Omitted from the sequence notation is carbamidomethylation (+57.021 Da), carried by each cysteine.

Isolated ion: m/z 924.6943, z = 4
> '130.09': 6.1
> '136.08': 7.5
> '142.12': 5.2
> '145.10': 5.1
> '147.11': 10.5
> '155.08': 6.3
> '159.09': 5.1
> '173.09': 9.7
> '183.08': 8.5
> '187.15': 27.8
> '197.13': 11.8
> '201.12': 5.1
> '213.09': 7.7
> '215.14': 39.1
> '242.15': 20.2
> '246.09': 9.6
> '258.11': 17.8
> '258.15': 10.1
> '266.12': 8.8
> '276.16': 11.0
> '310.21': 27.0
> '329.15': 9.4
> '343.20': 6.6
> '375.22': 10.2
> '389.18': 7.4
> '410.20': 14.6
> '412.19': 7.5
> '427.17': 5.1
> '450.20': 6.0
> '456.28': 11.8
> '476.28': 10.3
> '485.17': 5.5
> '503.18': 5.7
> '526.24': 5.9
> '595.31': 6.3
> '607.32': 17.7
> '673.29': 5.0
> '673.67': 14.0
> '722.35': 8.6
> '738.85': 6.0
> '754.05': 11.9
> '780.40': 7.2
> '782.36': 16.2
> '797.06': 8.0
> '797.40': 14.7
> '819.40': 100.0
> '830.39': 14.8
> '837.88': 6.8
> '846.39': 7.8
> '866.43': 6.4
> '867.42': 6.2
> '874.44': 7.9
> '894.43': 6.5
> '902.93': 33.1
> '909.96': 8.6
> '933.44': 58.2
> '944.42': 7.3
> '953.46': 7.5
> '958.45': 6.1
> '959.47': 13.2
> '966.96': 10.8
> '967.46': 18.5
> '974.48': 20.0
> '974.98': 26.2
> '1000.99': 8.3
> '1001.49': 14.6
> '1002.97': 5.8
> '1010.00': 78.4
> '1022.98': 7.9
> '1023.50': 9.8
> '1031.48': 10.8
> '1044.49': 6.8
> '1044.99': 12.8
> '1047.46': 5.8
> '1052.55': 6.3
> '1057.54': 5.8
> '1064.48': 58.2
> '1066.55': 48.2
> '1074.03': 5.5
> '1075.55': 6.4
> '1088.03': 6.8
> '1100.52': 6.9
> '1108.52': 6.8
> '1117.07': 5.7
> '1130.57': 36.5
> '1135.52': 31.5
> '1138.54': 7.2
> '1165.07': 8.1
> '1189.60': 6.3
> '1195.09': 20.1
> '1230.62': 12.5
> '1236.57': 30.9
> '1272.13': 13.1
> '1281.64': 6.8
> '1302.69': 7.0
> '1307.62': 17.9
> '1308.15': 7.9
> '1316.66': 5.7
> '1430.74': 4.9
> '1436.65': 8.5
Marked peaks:
147.11: y1 +K
276.16: y2 +E
375.22: y3 +V
476.28: y4 +T
607.32: y5 +M
722.35: y6 +D
819.40: y7 +P
410.20: y7 2+
933.44: y8 +N
1064.48: y9 +M
1135.52: y10 +A
1236.57: y11 +T
1436.65: y13 +EA
215.14: b2 +IT
456.28: b4 +IQ
830.39: b8
874.44: b16 2+
909.96: b17 2+ +A
974.48: b18 2+ +E
1010.00: b19 2+ +A
673.67: b19 3+
1066.55: b20 2+ +I
1130.57: b21 2+ +Q
754.05: b21 3+
1195.09: b22 2+ +E
797.06: b22 3+
1230.62: b23 2+ +A
1316.66: b25 2+ +TA
130.09: y1-NH3
258.15: y2-H2O
1047.46: y9-NH3
1022.98: y19-NH3 2+
197.13: b2-H2O
310.21: b3-H2O
1023.50: b10-NH3
1138.54: b11-NH3
1000.99: b19-H2O 2+
1001.49: b19-NH3 2+
1057.54: b20-H2O 2+
1272.13: b24-H2O 2+
1308.15: b25-NH3 2+
187.15: a2
145.10: internal AT-CO
155.08: internal AT-H2O
173.09: internal AT
201.12: internal TV
213.09: internal DP
242.15: internal IQ
246.09: internal MN
258.11: internal QE
329.15: internal QEA
343.20: internal TIQ
673.29: internal PDMTVE
797.40: b22 3+ 13C
974.98: b18 2+ 13C
Top hit: ITIQSDGDPIDHDRALAEAIQEATAMNPDMTVEK (very strong)
Calculated mass: 3694.7455 Da; Mass error: +0.7 ppm; Explained intensity: 73%; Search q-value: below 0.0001; Taxon: Trichoplusia ni; Observed mass: 3694.748 Da; Order taken from the database: I1-T2, I3-Q4, S5-D8, P9-L16

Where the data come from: The specimen is from Trichoplusia ni. Sample details: strain: High Five cells; material: purified recombinant human UBR4/KCMF1/CALM1 complex with copurified insect proteins; extract: HisTrap affinity and size-exclusion purification. Proteins were proteolysed with trypsin. Run on Orbitrap Exploris 480, fragmented with HCD.